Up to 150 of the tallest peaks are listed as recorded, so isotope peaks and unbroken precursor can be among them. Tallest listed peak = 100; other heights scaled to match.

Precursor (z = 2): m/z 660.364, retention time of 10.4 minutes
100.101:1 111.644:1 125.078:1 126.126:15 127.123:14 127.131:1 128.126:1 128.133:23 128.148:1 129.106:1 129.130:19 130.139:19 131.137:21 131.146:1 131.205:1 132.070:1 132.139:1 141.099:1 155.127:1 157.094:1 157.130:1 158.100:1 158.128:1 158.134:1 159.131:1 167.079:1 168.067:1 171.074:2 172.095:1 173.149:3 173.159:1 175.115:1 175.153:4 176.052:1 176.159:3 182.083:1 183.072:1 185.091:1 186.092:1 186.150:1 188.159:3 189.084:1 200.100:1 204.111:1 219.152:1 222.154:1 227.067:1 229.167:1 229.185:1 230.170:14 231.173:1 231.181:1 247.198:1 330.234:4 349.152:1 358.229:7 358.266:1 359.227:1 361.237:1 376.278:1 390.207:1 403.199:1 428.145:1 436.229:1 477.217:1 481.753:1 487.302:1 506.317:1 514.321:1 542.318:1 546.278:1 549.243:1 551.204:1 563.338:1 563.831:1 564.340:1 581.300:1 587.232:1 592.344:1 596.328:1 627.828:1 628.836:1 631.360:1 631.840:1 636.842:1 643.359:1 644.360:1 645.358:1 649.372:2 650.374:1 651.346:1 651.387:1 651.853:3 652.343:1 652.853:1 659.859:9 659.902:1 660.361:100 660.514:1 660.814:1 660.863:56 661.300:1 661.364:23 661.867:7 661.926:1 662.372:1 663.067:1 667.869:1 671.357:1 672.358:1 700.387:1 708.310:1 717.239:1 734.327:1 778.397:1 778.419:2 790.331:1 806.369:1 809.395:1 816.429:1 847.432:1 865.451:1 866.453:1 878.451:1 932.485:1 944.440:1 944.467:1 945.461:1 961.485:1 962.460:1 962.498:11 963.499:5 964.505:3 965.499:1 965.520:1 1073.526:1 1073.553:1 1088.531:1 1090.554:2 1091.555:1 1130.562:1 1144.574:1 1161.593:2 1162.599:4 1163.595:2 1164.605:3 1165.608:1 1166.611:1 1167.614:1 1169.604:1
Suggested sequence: (+229.16)-QPSEGSEK(+229.16) [good]
Formula: C50[13C]8H96N12[15N]2O20
Calculated monoisotopic mass: 1318.7134 Da
Matched intensity: 81%
Bond coverage: 6 of 7
Observed mass: 1318.713 Da
Order not fixed by the main ion series: S6-E7
Assignments: 126.126: tag reporter, 127.123: tag reporter, 127.131: tag reporter, 128.126: tag reporter, 128.133: tag reporter, 129.130: tag reporter, 130.139: tag reporter, 131.137: tag reporter, 131.146: tag reporter, 230.170: cleaved tag, 231.173: cleaved tag M+1, 330.234: a1, 358.229: b1, 358.266: y1-H2O, 376.278: y1, 481.753: y7++, 487.302: y2-H2O, 514.321: a3, 542.318: b3, 587.232: internal-PSEGSE, 592.344: y3, 631.360: y4-H2O, 643.359: a4, 649.372: y4, 650.374: y4 M+1, 651.346: precursor-H2O++, 651.853: precursor-NH3++, 660.361: precursor++, 660.863: precursor++ M+1, 661.364: precursor++ M+2, 661.867: precursor++ M+3, 671.357: b4, 672.358: b4 M+1, 778.419: y5, 847.432: y6-H2O, 865.451: y6, 866.453: y6 M+1, 944.467: b7, 962.498: y7, 963.499: y7 M+1, 964.505: y7 M+2

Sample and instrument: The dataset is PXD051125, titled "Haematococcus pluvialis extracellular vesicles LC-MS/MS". Conditions of this sample: organism: Haematococcus pluvialis; material: extracellular vesicles from culture medium; treatment: high light (350 µmol/m2/s) and sodium acetate (45 mM) stress; extract: exosome protein extraction kit, tryptic peptides; method: TMT labelling, HPLC fractionation, LC-MS/MS. The digesting enzyme was trypsin.